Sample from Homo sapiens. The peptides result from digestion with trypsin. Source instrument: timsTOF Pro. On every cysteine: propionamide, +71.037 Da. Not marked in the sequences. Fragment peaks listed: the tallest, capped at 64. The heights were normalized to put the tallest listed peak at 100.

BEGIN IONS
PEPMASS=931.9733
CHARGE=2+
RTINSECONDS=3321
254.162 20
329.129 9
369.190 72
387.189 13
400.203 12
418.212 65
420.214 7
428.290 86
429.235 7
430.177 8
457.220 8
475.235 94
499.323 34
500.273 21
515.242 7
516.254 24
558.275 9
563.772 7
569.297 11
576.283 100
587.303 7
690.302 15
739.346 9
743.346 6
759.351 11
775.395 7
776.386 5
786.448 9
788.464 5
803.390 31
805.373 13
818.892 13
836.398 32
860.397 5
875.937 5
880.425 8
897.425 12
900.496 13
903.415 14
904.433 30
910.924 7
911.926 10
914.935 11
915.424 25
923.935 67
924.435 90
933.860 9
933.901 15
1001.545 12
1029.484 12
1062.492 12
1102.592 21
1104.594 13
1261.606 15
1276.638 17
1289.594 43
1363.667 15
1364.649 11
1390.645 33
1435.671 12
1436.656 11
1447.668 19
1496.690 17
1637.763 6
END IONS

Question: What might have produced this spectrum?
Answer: IISN[+0.9840]ASCTTNCLAPLAK 0.95

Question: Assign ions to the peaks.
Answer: 428.290 -> y4, 499.323 -> y5, 500.273 -> b5, 1102.592 -> y10, 1276.638 -> y11, 1363.667 -> y12, 900.496 -> y8, 818.892 -> y15 2+, 387.189 -> int. ISN[+0.9840]A, 1001.545 -> y9, 569.297 -> b6-H2O, 786.448 -> y7, 587.303 -> b6, 429.235 -> b4, 743.346 -> b7-H2O

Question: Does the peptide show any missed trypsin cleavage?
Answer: No missed cleavages.

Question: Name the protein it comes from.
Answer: Glyceraldehyde-3-phosphate dehydrogenase (GAPDH, P04406), residues 146 to 162.

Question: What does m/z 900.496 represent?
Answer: mz=900.496; ion=y8; description=the last 8 residues (NCLAPLAK), charge 1+

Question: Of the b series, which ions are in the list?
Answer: b4, b5 and b6.